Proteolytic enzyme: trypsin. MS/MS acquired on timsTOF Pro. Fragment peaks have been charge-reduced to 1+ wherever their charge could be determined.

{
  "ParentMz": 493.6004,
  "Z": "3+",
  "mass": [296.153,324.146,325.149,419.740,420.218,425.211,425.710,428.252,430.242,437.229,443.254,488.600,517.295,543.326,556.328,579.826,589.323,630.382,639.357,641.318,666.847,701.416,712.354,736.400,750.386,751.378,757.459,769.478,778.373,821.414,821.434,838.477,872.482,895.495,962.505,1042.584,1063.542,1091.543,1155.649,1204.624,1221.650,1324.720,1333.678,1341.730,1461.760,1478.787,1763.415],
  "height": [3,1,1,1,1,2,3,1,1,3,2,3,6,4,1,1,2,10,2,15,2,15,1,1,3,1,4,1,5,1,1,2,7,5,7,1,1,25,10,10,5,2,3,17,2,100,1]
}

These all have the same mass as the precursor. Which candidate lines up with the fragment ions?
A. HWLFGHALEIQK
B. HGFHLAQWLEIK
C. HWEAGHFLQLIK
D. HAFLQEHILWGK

Option A: HWLFGHALEIQK. b and y ions that find a matching peak: 17 for A, 2 for B, 4 for C and 2 for D.

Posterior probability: 99%
What each peak is: 296.153 (a2), 324.146 (b2), 419.740 (y7 2+), 425.211 (b7 2+), 437.229 (b3), 517.295 (y4), 630.382 (y5), 641.318 (b5), 666.847 (b11 2+), 701.416 (y6), 750.386 (a6), 778.373 (b6), 838.477 (y7), 895.495 (y8), 962.505 (b8), 1063.542 (a9), 1091.543 (b9), 1155.649 (y10), 1204.624 (b10), 1324.720 (y11-NH3), 1341.730 (y11), 1478.787 (parent)